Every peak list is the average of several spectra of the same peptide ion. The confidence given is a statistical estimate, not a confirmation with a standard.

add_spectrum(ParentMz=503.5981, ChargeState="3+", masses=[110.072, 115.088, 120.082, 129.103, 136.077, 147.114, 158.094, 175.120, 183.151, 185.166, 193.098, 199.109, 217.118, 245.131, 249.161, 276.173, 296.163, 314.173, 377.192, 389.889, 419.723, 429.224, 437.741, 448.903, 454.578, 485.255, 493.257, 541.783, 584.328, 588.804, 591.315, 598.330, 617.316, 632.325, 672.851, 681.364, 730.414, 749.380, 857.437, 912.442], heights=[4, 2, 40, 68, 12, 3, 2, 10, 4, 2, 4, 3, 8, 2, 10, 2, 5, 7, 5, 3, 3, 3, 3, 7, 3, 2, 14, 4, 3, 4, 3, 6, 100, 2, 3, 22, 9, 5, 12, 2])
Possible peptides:
1. FKGYRPQFYFR (confident, 99%)
Molecular formula: C75H101N19O15; Monoisotopic mass: 1507.7725 Da; Intensity explained: 54%
Matched peaks: 175.120 = y1, 485.255 = y3, 632.325 = y4, 857.437 = y6, 429.224 = y6²⁺, 588.804 = y8²⁺, 617.316 = y9²⁺, 681.364 = y10²⁺, 454.578 = y10³⁺, 276.173 = b2, 158.094 = y1-NH3, 672.851 = y10-NH3²⁺, 377.192 = int GYR, 120.082 = Imm-F, 136.077 = Imm-Y

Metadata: The sample under study is from Escherichia coli. Dissociation method: HCD.